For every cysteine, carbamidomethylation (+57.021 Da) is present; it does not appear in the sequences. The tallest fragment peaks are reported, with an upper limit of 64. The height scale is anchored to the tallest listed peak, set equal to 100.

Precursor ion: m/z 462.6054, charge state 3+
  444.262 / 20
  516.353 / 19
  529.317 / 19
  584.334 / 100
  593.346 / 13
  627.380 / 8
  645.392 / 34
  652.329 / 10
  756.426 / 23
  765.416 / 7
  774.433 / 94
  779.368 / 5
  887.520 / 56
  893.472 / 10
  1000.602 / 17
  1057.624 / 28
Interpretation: TVQGLIEELQKK
Match confidence: firm, 99%
PTMs: none
Chemical formula: C61H108N16O20
Matched intensity: 93%
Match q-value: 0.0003
Precursor neutral mass: 1384.794 Da
Residues whose order the peaks leave open: T1-V2, L9-K12
Peak annotations:
  444.262 / 20 (y7²⁺)
  516.353 / 19 (y4)
  529.317 / 19 (y9²⁺)
  584.334 / 100 (y10-H2O²⁺)
  593.346 / 13 (y10²⁺)
  627.380 / 8 (y5-H2O)
  645.392 / 34 (y5)
  652.329 / 10 (unknown)
  756.426 / 23 (y6-H2O)
  765.416 / 7 (unknown)
  774.433 / 94 (y6)
  779.368 / 5 (unknown)
  887.520 / 56 (y7)
  893.472 / 10 (unknown)
  1000.602 / 17 (y8)
  1057.624 / 28 (y9)

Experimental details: organism=Arabidopsis thaliana. Experimental condition: material: rosette leaf, StrepTactin affinity eluate. The protease used was trypsin. The measurements were made on Q Exactive.